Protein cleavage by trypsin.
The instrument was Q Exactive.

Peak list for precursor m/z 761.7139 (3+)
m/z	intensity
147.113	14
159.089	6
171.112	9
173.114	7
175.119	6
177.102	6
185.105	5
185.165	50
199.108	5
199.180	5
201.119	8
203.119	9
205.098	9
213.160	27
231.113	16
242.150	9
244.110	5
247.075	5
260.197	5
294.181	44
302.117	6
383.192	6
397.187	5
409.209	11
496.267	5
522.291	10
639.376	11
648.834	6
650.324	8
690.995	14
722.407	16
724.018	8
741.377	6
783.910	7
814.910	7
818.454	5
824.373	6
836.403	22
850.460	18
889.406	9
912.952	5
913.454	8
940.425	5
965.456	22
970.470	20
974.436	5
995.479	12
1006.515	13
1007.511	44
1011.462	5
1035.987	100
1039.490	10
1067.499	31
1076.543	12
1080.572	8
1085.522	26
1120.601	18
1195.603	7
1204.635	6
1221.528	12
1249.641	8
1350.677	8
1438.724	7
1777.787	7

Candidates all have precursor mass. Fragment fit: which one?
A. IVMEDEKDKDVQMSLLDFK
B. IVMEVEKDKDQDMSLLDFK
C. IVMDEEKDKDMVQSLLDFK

Answer: C (IVMDEEKDKDMVQSLLDFK).

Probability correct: 99%
Assignments: 147.113 [y1]; 185.165 [a2]; 213.160 [b2]; 247.075 [int(MD)]; 294.181 [y2]; 409.209 [y3]; 522.291 [y4]; 690.995 [y17(3+)]; 722.407 [y6]; 724.018 [y18(3+)]; 783.910 [y13(2+)]; 850.460 [y7]; 912.952 [y15(2+)]; 913.454 [y15(2+) isotope]; 970.470 [y16(2+)]; 995.479 [b17(2+)]; 1035.987 [y17(2+)]; 1080.572 [y9]; 1085.522 [y18(2+)]; 1195.603 [y10]; 1438.724 [y12]